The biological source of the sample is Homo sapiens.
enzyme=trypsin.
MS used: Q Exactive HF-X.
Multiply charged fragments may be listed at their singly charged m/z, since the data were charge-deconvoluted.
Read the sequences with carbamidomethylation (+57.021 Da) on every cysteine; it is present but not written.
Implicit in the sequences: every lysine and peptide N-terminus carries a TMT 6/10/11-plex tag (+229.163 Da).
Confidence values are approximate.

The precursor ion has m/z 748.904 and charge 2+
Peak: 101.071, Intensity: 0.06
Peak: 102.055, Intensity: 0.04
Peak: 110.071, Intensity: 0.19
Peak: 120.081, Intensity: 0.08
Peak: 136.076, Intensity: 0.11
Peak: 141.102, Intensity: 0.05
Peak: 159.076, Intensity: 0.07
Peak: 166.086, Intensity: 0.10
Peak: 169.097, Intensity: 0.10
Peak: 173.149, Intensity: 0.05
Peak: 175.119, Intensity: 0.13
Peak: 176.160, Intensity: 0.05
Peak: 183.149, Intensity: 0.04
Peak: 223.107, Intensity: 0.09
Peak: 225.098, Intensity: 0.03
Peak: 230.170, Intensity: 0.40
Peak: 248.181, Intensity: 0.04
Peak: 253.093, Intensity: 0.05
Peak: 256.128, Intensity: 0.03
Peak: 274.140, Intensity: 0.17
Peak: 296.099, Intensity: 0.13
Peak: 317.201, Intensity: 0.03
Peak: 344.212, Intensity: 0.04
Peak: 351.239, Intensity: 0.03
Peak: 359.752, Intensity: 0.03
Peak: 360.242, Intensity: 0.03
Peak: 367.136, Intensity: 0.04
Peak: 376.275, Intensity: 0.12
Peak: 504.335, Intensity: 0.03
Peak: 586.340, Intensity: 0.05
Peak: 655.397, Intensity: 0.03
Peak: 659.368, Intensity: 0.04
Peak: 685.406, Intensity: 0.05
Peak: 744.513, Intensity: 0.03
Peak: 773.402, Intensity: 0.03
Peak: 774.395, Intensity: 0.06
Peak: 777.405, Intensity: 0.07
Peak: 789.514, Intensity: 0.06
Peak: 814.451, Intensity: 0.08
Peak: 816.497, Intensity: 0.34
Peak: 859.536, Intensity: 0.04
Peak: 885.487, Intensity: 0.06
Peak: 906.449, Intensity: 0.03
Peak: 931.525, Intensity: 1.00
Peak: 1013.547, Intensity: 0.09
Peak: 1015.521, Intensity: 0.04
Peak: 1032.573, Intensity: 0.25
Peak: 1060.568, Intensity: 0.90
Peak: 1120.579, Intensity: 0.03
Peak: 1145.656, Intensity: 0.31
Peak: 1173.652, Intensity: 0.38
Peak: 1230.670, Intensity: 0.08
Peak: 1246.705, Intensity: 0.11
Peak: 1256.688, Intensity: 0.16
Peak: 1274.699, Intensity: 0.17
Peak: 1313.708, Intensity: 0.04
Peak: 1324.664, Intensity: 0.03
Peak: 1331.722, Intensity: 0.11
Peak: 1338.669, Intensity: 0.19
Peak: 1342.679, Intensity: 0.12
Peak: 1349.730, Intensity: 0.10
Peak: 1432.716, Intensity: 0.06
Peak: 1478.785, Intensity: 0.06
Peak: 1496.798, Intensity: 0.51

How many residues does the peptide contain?
It contains 9 residues.

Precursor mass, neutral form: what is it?
Computed: 1495.793 Da. Method: (m/z − 1.00728) × 2.

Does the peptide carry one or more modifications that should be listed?
Negative.

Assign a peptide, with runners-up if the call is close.
NKDDELTGF [very high]

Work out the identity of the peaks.
102.055 immonium E, 120.081 immonium F, 159.076 int. TG, 166.086 y1, 223.107 y2, 230.170 whole tag, 344.212 b1, 816.497 b3, 931.525 b4, 1032.573 a5, 1060.568 b5, 1145.656 a6, 1173.652 b6, 1246.705 a7, 1256.688 b7-H2O, 1274.699 b7, 1313.708 b8-H2O, 1331.722 b8, 1496.798 prec